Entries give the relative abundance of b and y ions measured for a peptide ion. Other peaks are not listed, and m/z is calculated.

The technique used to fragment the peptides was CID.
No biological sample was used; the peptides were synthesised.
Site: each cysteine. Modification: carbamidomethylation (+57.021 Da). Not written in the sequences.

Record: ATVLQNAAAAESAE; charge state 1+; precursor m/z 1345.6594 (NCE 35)
506.209 (22) (y5); 577.246 (11) (y6); 648.284 (54) (y7); 698.383 (239) (b7); 719.321 (109) (y8)
769.420 (282) (b8); 833.364 (109) (y9); 840.457 (293) (b9); 911.495 (489) (b10); 961.422 (119) (y10)
1040.537 (999) (b11); 1074.506 (174) (y11); 1127.569 (565) (b12); 1173.575 (76) (y12); 1198.606 (684) (b13)
1274.622 (22) (y13)

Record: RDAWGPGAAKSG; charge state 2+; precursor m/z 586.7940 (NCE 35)
272.135 (100) (b2); 291.166 (80) (y3); 343.172 (170) (b3); 362.203 (70) (y4); 370.677 (20) (b7 2+)
406.196 (70) (b8 2+); 415.711 (20) (y9 2+); 433.241 (60) (y5); 441.714 (80) (b9 2+); 490.262 (10) (y6)
505.762 (80) (b10 2+); 508.743 (50) (y11 2+); 529.252 (340) (b4); 549.278 (709) (b11 2+); 644.336 (100) (y8)
683.326 (20) (b6); 740.347 (120) (b7); 811.385 (400) (b8); 830.416 (90) (y9); 882.422 (999) (b9)
901.453 (120) (y10); 1010.517 (110) (b10); 1016.480 (10) (y11)

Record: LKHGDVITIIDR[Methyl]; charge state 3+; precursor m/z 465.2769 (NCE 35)
189.135 (120) (y1); 209.126 (30) (y3 2+); 242.186 (60) (b2); 265.668 (100) (y4 2+); 276.150 (60) (b5 2+)
304.162 (150) (y2); 316.192 (400) (y5 2+); 325.685 (60) (b6 2+); 372.734 (150) (y6 2+); 379.245 (70) (b3)
382.227 (999) (b7 2+); 417.246 (929) (y3); 422.269 (130) (y7 2+); 432.751 (549) (b8 2+); 436.267 (100) (b4)
479.782 (140) (y8 2+); 489.293 (509) (b9 2+); 508.293 (20) (y9 2+); 530.330 (420) (y4); 545.835 (110) (b10 2+)
551.294 (70) (b5); 576.822 (210) (y10 2+); 603.348 (120) (b11 2+); 631.377 (779) (y5); 640.870 (70) (y11 2+)
650.362 (90) (b6); 744.461 (30) (y6); 763.446 (230) (b7); 864.494 (50) (b8); 977.578 (10) (b9)

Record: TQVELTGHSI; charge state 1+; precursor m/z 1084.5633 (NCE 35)
356.193 (60) (y3); 413.214 (80) (y4); 514.262 (230) (y5); 571.309 (40) (b5); 627.346 (250) (y6)
672.356 (60) (b6); 729.378 (70) (b7); 756.389 (140) (y7); 855.457 (190) (y8); 866.437 (909) (b8)
953.469 (999) (b9)

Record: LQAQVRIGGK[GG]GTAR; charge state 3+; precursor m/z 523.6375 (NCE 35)
242.150 (150) (b2); 313.187 (30) (b3); 380.707 (10) (y7 2+); 404.225 (20) (y4); 405.253 (20) (b7 2+)
433.764 (10) (b8 2+); 437.249 (20) (y8 2+); 441.246 (20) (b4); 515.299 (150) (y9 2+); 564.833 (110) (y10 2+)
583.344 (20) (b10 2+); 628.863 (130) (y11 2+); 646.363 (10) (y5); 662.378 (30) (b12 2+); 664.381 (999) (y12 2+)
696.415 (10) (b6); 697.897 (10) (b13 2+); 703.385 (10) (y6); 728.411 (70) (y13 2+); 760.406 (20) (y7)

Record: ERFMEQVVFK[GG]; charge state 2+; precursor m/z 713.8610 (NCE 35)
261.156 (350) (y1); 286.151 (10) (b2); 408.224 (909) (y2); 433.219 (10) (b3); 460.718 (20) (b7 2+)
507.293 (280) (y3); 510.253 (10) (b8 2+); 564.260 (60) (b4); 583.787 (20) (b9 2+); 606.361 (90) (y4)
649.340 (50) (y9 2+); 693.302 (120) (b5); 734.420 (30) (y5); 821.361 (120) (b6); 863.462 (30) (y6)
920.429 (370) (b7); 994.503 (20) (y7); 1019.498 (999) (b8); 1141.571 (30) (y8); 1166.566 (460) (b9)

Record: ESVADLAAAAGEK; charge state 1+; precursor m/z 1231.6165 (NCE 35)
387.187 (20) (b4); 404.214 (170) (y4); 475.251 (330) (y5); 502.214 (30) (b5); 546.288 (420) (y6)
615.298 (20) (b6); 617.325 (310) (y7); 686.336 (40) (b7); 730.409 (999) (y8); 757.373 (170) (b8)
828.410 (240) (b9); 845.436 (230) (y9); 899.447 (180) (b10); 916.473 (220) (y10); 956.468 (70) (b11)
1015.542 (130) (y11); 1085.511 (160) (b12); 1102.574 (260) (y12)